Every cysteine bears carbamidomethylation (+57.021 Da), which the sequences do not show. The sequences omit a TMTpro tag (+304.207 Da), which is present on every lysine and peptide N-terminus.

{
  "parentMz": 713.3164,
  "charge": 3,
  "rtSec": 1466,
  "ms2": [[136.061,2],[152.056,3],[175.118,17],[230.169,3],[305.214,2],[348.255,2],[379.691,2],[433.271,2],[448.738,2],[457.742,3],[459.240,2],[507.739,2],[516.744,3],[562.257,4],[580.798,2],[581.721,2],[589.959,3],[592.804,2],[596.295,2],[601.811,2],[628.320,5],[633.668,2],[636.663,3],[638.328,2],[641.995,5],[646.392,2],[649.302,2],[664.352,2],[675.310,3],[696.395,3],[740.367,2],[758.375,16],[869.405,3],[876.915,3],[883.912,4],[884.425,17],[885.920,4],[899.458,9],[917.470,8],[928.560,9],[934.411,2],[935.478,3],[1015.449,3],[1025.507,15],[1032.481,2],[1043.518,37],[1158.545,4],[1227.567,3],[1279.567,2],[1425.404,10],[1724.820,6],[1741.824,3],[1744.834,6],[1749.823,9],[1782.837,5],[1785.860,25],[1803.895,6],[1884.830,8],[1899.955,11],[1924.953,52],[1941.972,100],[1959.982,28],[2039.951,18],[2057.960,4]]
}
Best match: QGRS(ph)S(ph)DERPVSGQDR - fair; or QGRS(ph)SDERPVS(ph)GQDR - speculative
Protein's organism: Mus musculus
Peaks accounted for (first sequence):
1043.518 → y9
175.118 → y1
758.375 → y7
1025.507 → y9-H2O
562.257 → y5
1158.545 → y10
1227.567 → y11-H3PO4
457.742 → y8++
740.367 → y7-H2O
379.691 → y7++
305.214 → intact tag
646.392 → b3
448.738 → y8-H2O++
433.271 → b1

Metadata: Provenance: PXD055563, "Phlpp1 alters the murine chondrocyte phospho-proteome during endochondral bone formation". The sample comes from Mus musculus. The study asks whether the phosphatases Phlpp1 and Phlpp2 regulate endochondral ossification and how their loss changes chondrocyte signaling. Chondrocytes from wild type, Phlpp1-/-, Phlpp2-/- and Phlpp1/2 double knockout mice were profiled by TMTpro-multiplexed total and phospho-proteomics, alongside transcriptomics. Conditions of this sample: material: chondrocytes; extract: phosphopeptide enriched (Fe-NTA); fraction: 11. Digest: trypsin. Spectrometer: Orbitrap Fusion Lumos.